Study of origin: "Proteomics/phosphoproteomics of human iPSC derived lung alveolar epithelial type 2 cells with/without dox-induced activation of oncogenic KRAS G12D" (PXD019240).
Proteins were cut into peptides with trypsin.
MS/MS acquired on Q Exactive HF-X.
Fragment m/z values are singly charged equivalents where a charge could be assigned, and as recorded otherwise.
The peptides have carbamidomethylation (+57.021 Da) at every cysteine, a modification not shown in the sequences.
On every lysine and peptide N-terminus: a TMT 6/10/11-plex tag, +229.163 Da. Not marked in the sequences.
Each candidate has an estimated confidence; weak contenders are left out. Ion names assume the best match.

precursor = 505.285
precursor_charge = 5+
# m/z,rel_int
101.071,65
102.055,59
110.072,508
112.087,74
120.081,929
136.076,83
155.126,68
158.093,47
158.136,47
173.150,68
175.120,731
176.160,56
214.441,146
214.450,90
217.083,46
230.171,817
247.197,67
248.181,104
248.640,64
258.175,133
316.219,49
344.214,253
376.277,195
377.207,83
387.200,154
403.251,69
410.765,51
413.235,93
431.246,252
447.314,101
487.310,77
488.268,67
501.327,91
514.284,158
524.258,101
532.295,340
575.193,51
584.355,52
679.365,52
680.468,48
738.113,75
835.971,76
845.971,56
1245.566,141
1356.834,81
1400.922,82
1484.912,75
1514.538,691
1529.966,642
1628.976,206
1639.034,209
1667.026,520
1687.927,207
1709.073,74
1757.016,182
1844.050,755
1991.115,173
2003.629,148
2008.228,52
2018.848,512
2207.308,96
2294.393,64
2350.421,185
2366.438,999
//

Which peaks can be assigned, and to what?
175.120,y1
387.200,y3
524.258,y4
1757.016,y10
1844.050,y11
1991.115,y12
344.214,b1
431.246,b2
532.295,b3
679.365,b4
158.093,y1-NH3
413.235,b2-H2O
514.284,b3-H2O
316.219,a1
403.251,a2
102.055,Imm-E
110.072,Imm-H
112.087,Imm-R-NH3
120.081,Imm-F
230.171,tag ion

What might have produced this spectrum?
NSTFSEIFKKEHPDR, 99%

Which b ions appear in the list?
b1, b2, b3 and b4.

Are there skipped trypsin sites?
n = 2; after K9 and K10.

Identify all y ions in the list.
y1, y3, y4, y10, y11 and y12.